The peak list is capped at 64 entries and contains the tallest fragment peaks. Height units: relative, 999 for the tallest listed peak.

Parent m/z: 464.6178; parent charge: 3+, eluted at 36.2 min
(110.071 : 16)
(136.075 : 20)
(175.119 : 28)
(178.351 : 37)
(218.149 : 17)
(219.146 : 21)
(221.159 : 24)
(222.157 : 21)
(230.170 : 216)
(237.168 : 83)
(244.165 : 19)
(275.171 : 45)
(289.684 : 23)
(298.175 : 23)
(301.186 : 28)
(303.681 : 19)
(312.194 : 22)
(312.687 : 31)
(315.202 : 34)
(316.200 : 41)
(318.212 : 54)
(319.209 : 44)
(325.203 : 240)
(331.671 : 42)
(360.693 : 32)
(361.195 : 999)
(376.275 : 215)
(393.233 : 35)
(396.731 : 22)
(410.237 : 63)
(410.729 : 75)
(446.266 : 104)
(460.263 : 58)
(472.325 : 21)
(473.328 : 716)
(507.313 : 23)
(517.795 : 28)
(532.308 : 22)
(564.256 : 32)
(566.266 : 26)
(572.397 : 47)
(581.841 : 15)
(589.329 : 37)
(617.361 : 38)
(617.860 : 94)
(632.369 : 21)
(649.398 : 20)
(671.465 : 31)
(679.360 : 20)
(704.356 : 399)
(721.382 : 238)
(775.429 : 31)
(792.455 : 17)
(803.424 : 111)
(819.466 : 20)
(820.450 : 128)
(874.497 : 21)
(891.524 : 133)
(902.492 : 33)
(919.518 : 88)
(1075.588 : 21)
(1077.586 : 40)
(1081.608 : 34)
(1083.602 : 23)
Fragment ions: Y immonium at 136.075, cleaved tag at 230.170, y2²⁺ at 237.168, b2²⁺ at 275.171, b3²⁺ at 303.681, b4²⁺ at 361.195, y1 at 376.275, b1 at 393.233, b5²⁺ at 410.729, b6²⁺ at 460.263, y2 at 473.328, b2-NH3 at 532.308, y3 at 572.397, b3-NH3 at 589.329, y4 at 671.465, b4-NH3 at 704.356, b4 at 721.382, a5 at 792.455, b5-NH3 at 803.424, b5 at 820.450, a6 at 891.524, b6-NH3 at 902.492, b6 at 919.518
Proposed sequence: [TMT6plex]-YRGDVVPK[TMT6plex] 99%
Modifications: a TMT 6/10/11-plex tag on the N-terminus and a TMT 6/10/11-plex tag on K8 | Elemental formula: C58[13C]8H108N14[15N]2O16 | Theoretical neutral mass: 1390.8338 Da | Error: -1.6 ppm | Backbone bonds with an ion: 7 of 7 | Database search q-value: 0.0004 | Measured neutral mass: 1390.832 Da | Cleavage: one end was not made by the enzyme

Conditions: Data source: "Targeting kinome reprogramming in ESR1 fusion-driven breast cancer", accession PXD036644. The study's record names Homo sapiens and Mus musculus. Recorded for this sample: material: patient-derived xenograft tumor; clinical group: ER-positive breast cancer; fraction: 05. Cleaved with trypsin. Instrument and fragmentation method: LTQ Orbitrap, HCD.